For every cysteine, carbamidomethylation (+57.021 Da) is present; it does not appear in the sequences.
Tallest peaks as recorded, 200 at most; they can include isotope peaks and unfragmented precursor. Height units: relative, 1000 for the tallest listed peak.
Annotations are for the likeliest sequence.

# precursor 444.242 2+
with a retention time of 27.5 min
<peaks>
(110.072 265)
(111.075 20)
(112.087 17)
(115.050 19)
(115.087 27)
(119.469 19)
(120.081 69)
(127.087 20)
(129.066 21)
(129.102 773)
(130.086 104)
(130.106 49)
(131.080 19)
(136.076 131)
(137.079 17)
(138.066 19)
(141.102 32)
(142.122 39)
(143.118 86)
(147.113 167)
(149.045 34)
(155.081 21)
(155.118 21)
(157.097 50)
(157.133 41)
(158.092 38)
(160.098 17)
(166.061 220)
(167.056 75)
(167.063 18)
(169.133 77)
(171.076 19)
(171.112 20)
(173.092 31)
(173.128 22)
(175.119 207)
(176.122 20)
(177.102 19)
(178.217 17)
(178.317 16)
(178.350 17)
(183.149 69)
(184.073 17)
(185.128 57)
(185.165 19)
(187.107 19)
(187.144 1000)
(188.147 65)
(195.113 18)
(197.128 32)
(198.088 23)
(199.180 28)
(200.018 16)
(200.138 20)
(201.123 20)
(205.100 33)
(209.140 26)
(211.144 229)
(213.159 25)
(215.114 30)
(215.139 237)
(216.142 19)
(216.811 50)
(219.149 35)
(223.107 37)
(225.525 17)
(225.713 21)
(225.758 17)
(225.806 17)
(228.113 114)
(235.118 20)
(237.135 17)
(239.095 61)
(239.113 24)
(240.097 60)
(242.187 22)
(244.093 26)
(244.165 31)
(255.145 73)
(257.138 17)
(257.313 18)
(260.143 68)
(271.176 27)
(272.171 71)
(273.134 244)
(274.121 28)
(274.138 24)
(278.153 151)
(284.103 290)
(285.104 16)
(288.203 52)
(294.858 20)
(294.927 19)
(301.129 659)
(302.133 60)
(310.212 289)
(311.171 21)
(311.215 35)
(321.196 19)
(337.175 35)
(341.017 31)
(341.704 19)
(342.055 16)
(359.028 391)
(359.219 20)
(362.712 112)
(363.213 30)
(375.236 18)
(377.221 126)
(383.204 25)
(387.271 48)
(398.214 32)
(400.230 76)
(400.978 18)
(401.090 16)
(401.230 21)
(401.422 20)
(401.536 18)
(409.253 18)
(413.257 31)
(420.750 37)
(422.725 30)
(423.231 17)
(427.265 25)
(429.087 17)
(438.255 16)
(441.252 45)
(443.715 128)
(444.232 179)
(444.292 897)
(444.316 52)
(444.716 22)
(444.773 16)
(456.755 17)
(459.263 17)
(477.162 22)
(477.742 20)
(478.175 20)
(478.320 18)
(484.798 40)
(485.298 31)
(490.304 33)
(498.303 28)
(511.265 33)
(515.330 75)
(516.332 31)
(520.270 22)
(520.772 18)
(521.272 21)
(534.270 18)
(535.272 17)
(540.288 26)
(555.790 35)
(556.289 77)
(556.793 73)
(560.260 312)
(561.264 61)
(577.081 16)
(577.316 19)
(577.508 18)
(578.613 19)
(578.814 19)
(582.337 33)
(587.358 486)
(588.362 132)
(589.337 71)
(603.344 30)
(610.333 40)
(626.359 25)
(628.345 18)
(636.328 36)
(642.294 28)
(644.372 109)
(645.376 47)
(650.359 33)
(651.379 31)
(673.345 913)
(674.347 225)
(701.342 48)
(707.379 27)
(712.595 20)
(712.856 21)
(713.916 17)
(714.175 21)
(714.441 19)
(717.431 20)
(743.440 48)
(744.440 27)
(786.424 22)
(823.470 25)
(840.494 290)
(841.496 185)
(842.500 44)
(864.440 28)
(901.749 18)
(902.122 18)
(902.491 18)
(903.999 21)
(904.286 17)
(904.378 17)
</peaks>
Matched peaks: 147.113 -> y1 +K | 278.153 -> y2 +M | 377.221 -> y3 +V | 490.304 -> y4 +L | 587.358 -> y5 +P | 362.712 -> y6++ +H | 301.129 -> b2 +YH | 511.265 -> b4 +PL | 610.333 -> b5 +V | 129.102 -> y1-H2O | 130.086 -> y1-NH3 | 260.143 -> y2-H2O | 273.134 -> a2 | 582.337 -> a5 | 310.212 -> int PLV | 441.252 -> int PLVM | 110.072 -> imm. H | 136.076 -> imm. Y | 111.075 -> imm. H 13C | 130.106 -> y1-H2O 13C | 137.079 -> imm. Y 13C | 274.138 -> a2 13C | 302.133 -> b2 13C | 311.215 -> int PLV 13C | 363.213 -> y6++ 13C | 588.362 -> y5 13C
First choice: YHPLVMK
Match confidence: 0.99
Not ruled out: none close
PTMs: none
Calculated mass: 886.4735 Da
Backbone bonds with an ion: 6 of 6
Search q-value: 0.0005
Protein match: Ubiquinol cytochrome c reductase assembly protein CBP3 (A0A0F7SX60)
Protein positions: 69-75
Protein's organism: Phaffia rhodozyma
Precursor neutral mass: 886.469 Da
Stretches of unproven order: none
Likely interfering peptide: KTMKPVEQVLR, charge 3, m/z 443.59; its peaks: 175.119 -> y1 | 288.203 -> y2 | 387.271 -> y3 | 515.330 -> y4 | 644.372 -> y5 | 743.440 -> y6 | 840.494 -> y7

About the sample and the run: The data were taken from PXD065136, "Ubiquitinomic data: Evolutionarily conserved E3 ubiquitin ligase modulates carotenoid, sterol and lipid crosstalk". The sample was sourced from Phaffia rhodozyma. Proteolysis was carried out with trypsin. Acquisition: HCD on Q Exactive HF-X.